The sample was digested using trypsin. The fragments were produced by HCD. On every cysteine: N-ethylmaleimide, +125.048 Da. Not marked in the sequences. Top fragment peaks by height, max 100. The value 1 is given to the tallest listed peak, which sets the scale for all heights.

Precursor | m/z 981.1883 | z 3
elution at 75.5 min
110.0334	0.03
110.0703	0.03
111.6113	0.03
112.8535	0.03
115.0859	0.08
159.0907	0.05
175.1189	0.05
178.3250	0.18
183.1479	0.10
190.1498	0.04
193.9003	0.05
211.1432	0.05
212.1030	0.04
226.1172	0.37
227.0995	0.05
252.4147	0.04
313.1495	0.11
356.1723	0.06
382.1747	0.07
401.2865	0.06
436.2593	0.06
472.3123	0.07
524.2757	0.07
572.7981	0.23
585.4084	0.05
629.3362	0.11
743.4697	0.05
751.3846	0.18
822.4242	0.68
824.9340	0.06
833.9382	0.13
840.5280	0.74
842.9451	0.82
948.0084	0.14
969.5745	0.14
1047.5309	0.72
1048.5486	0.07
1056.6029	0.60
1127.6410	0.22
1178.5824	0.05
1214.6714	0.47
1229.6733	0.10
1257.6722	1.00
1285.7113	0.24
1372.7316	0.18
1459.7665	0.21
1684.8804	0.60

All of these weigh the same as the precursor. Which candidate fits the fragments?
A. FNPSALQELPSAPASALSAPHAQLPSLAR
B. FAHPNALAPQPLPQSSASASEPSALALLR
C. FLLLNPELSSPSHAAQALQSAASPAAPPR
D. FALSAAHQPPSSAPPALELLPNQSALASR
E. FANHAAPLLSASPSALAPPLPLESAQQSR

Candidate B: FAHPNALAPQPLPQSSASASEPSALALLR. Match counts for b and y ions: 1 for A, 23 for B, 2 for C, 3 for D and 2 for E.

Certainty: 99%
Assigned peaks:
* 1257.6722 = b12+
* 842.9451 = y17++
* 840.5280 = y8+
* 1047.5309 = b10+
* 822.4242 = b8+
* 1056.6029 = y10+
* 1684.8804 = y17+
* 1214.6714 = y12+
* 226.1172 = int(PQ)
* 1285.7113 = y13+
* 572.7981 = b11++
* 1127.6410 = y11+
* 1459.7665 = y15+
* 1372.7316 = y14+
* 751.3846 = b7+
* 948.0084 = y19++
* 969.5745 = y9+
* 833.9382 = y17-H2O++
* 313.1495 = int(PQS)
* 629.3362 = b12++
* 1229.6733 = a12+
* 183.1479 = int(PL-CO)
* 524.2757 = b10++
* 401.2865 = y3+
* 356.1723 = b3+
* 743.4697 = y7+
* 175.1189 = y1+
* 585.4084 = y5+
* 211.1432 = int(PL)
* 212.1030 = int(PN)
* 110.0703 = immonium H